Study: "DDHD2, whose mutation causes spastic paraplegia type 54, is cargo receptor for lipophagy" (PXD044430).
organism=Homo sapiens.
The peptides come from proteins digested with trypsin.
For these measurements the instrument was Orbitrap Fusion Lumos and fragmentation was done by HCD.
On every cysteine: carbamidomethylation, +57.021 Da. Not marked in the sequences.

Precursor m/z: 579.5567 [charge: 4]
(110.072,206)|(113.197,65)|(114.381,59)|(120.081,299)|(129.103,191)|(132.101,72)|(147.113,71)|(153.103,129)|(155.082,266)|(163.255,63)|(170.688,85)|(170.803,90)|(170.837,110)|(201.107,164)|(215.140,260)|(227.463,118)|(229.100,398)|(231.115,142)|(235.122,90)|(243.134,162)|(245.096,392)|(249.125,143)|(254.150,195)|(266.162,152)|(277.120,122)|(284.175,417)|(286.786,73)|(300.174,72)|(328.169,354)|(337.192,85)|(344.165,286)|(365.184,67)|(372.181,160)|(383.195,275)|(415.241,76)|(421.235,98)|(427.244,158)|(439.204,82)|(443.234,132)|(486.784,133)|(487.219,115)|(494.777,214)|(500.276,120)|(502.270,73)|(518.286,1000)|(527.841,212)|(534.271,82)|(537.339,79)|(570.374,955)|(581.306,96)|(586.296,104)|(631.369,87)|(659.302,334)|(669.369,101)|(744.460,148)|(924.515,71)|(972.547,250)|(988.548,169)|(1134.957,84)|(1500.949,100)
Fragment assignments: 147.113 y1 +K, 284.175 y2 +H, 421.235 y3 +H, 518.286 y4 +P, 631.369 y5 +I, 744.460 y6 +L, 988.548 y8 +PM(ox), 494.777 y8²⁺, 243.134 b2 +IE, 669.369 b6, 129.103 y1-H2O, 266.162 y2-H2O, 500.276 y4-H2O, 215.140 a2, 254.150 internal VPG, 328.169 internal PMV, 372.181 internal PHH, 383.195 internal PGVE, 427.244 internal PMVV, 110.072 imm(H), 120.081 imm(F)
Best match: IEPMVVPGVEFEPM(ox)LIPHHK
Confidence in the match: 45%
Next best: IEPM(ox)VVPGVEFEPMLIPHHK, 40%
Positional isomers that this scan does not fully resolve.